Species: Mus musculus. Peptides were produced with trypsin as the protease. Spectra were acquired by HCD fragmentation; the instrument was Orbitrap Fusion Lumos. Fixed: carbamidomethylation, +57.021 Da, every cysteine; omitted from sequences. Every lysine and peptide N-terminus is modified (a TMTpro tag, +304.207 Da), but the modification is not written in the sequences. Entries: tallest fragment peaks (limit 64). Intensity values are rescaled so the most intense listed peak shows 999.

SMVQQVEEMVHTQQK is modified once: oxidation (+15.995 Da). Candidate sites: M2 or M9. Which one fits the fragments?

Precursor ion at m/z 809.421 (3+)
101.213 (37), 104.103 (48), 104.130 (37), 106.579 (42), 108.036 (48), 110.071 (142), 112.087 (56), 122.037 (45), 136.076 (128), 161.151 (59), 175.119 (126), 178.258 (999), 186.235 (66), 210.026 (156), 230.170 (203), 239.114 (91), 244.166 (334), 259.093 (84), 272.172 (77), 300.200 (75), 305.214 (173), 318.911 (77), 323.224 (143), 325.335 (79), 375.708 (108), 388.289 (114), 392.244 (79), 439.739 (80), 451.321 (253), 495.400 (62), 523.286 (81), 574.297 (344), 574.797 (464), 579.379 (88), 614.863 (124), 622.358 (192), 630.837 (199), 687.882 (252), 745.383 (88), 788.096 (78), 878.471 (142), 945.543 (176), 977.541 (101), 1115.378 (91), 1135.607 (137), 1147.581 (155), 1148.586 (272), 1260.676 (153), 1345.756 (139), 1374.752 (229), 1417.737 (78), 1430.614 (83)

With the modification at M9, the peptide reads SMVQQVEEM[Oxidation]VHTQQK. Evidence: b3 at 622.358, b5 at 878.471 and b6 at 977.541. Fits M9. Does not fit M2.

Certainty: probable, 90%
Assigned peaks:
110.071,immonium H
305.214,intact tag
392.244,b1
451.321,y1
523.286,b2
579.379,y2
622.358,b3
788.096,p-CH4SO+++
878.471,b5
945.543,y5
977.541,b6
1417.737,b10-CH4SO